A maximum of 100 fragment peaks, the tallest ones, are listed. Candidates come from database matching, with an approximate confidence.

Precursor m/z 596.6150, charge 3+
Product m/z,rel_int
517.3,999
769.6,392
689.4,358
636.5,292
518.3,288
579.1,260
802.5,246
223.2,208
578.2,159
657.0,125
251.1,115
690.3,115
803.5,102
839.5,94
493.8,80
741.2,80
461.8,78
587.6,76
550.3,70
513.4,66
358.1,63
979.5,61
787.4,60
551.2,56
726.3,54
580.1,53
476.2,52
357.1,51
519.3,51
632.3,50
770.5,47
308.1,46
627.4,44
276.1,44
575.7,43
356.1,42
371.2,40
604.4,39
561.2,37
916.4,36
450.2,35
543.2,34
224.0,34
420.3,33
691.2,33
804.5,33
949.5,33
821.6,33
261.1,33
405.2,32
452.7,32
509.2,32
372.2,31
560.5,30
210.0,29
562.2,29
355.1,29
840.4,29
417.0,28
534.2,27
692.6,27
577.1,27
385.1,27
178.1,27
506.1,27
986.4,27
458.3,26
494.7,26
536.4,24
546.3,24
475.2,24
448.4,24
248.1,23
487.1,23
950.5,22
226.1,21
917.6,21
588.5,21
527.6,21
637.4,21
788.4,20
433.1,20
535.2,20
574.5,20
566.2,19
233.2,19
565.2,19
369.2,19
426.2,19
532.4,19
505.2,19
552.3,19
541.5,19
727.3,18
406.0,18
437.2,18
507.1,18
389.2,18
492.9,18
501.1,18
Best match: N(deam)SKHEELM(ox)LGDPC(cam)LK, probable, 95%
Modifications: deamidation on N1, oxidation on M8 and carbamidomethylation on C13
Theoretical neutral mass: 1786.8230 Da
Precursor mass error: +0.1 ppm
Intensity explained: 48%
Species: Homo sapiens
Precursor neutral mass: 1786.823 Da
Order not fixed by the main ion series: N1-E6, P12-K15
Fragment annotation:
  450.2 b4-H2O
  493.8 b8++
  517.3 y4
  518.3 y4 iso1
  550.3 b9++
  579.1 b10++ or b5-H2O
  632.3 y5
  636.5 b11++
  689.4 y6
  690.3 y6 iso1
  726.3 b6
  727.3 b6 iso1
  802.5 y7
  803.5 y7 iso1
  839.5 b7
  840.4 b7 iso1
  949.5 y8
  950.5 y8 iso1
  986.4 b8

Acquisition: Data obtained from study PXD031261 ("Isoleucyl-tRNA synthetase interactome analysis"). organism=Homo sapiens. Conditions of this sample: strain: HEK293T; material: cells (anti-Flag affinity purification eluate); treatment: bait: Flag-tagged IARS1 construct; extract: anti-Flag immunoprecipitation, in-gel trypsin digest. Protease used: trypsin. Acquired on Orbitrap Fusion Lumos. Fragment tolerance: 0.5 m/z.